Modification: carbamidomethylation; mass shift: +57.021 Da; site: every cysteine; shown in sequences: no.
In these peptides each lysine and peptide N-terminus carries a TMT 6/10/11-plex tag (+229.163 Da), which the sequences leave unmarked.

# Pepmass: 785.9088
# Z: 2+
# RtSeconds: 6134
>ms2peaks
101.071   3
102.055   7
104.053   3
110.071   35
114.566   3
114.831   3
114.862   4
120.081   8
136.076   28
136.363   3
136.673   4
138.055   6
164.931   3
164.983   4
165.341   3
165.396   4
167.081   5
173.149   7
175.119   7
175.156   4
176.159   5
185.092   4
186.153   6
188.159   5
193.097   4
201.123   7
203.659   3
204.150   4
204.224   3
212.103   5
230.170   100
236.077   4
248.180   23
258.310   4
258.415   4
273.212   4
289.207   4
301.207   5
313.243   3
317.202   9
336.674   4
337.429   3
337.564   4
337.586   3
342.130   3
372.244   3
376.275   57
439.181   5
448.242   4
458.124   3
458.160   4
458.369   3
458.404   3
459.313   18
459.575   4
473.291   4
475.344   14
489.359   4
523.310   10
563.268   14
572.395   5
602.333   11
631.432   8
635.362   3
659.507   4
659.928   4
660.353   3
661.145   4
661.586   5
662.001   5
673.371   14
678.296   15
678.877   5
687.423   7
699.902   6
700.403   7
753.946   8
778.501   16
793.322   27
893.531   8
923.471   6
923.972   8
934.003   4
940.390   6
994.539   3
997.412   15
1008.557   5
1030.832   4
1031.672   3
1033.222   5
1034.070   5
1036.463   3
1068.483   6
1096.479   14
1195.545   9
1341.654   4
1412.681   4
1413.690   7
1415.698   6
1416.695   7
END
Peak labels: y1 +K 376.275 | y2 +V 475.344 | y4 +GV 631.432 | y5 +F 778.501 | y6 +D 893.531 | y7 +D 1008.557 | b1 +S 317.202 | b2 +M 448.242 | b3 +D 563.268 | b4 +D 678.296 | b5 +D 793.322 | b6 +F 940.390 | b7 +G 997.412 | b8 +V 1096.479 | b9 +V 1195.545 | a1 289.207 | a8 1068.483 | immonium M 104.053 | immonium F 120.081 | whole tag 230.170
Hits:
1. SMDDDFGVVK (99%)
Monoisotopic mass: 1569.8114 Da
Precursor mass error: -5.3 ppm
Bond coverage: 9 of 9
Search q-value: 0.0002
From protein: Segment polarity protein dishevelled homolog DVL-3 (Dvl3, Q61062)
Measured neutral mass: 1569.803 Da

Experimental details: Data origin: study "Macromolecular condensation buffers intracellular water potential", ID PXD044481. Sample from Mus musculus. Sample details: material: primary lung fibroblasts; tmt channels: control, hypoosmotic, hyperosmotic, low temperature, high temperature (duplicates) mixed in one run. The sample was digested using trypsin. For these measurements the instrument was Q Exactive and fragmentation was done by HCD.